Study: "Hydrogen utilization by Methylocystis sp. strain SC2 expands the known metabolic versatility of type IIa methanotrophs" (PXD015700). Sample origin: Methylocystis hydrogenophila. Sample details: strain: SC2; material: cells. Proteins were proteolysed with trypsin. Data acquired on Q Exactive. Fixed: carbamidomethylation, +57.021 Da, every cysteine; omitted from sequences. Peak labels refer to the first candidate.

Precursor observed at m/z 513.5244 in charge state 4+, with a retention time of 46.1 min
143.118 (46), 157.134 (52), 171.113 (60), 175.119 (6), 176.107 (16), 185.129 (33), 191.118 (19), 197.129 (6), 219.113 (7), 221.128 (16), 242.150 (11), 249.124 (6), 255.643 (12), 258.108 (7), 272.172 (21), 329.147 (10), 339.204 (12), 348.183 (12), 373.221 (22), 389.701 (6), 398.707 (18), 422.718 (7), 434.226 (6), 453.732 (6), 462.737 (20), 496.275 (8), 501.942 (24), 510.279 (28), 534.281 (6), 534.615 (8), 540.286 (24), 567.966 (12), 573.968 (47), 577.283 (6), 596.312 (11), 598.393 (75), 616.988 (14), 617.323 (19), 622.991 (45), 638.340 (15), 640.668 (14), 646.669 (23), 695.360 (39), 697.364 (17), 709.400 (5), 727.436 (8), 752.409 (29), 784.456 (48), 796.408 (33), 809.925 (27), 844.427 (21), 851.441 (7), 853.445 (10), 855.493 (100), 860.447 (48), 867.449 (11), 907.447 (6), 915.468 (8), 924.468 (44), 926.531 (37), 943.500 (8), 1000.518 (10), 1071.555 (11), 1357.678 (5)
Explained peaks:
ion	m/z
VA-CO internal	143.118
a2	157.134
VA internal	171.113
y1	175.119
b2	185.129
AF-CO internal	191.118
PV internal	197.129
AF internal	219.113
FT-CO internal	221.128
FT internal	249.124
y4++	255.643
y2	272.172
y6++	348.183
y3	373.221
y7-H2O++	389.701
y7++	398.707
y8++	434.226
y9-H2O++	453.732
y9++	462.737
y15+++	501.942
y4	510.279
y16+++	540.286
y17+++	573.968
y18+++	622.991
y5	638.340
y19+++	646.669
y6	695.360
y15++	752.409
y7	796.408
y16++	809.925
y17-H2O++	851.441
y17++	860.447
y8	867.449
y9-NH3	907.447
y9	924.468
Potential peptides:
#1 LAFTDGRPVAVGATGQHTPR	firm
Chemical formula: C89H143N29O27; Calculated mass: 2050.0708 Da; Share of listed intensity explained: 61%; Bond coverage: 14 of 19; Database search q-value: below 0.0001; Observed mass: 2050.068 Da